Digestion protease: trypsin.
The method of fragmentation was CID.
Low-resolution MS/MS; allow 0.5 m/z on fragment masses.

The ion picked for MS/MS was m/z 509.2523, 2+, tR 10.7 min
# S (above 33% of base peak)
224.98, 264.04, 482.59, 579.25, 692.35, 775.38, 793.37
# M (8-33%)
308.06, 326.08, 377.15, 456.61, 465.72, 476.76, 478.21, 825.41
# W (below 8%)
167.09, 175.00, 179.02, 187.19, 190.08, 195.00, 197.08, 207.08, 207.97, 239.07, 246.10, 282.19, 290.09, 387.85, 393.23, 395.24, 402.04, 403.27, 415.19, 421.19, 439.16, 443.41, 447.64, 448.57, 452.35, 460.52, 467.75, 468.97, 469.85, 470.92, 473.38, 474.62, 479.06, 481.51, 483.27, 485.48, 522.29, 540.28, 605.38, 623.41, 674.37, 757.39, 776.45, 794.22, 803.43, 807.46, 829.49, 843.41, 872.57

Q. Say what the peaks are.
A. 175.00 y1 +R, 290.09 y2 +D, 377.15 y3 +S, 478.21 y4 +T, 579.25 y5 +T, 692.35 y6 +L, 793.37 y7 +T, 465.72 y8(2+) +H, 224.98 b2 +SH, 326.08 b3 +T, 439.16 b4 +L, 540.28 b5 +T, 843.41 b8 +TSD, 674.37 y6-18, 456.61 y8-18(2+), 207.08 b2-18, 308.06 b3-18, 421.19 b4-18, 522.29 b5-18, 825.41 b8-18, 197.08 a2, 479.06 y4 iso1, 794.22 y7 iso1

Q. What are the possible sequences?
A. SHTLTTSDR (confidence 0.99)

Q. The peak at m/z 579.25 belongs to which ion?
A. Ion y5 is the peak at m/z 579.25: the last 5 residues (TTSDR), charge 1+.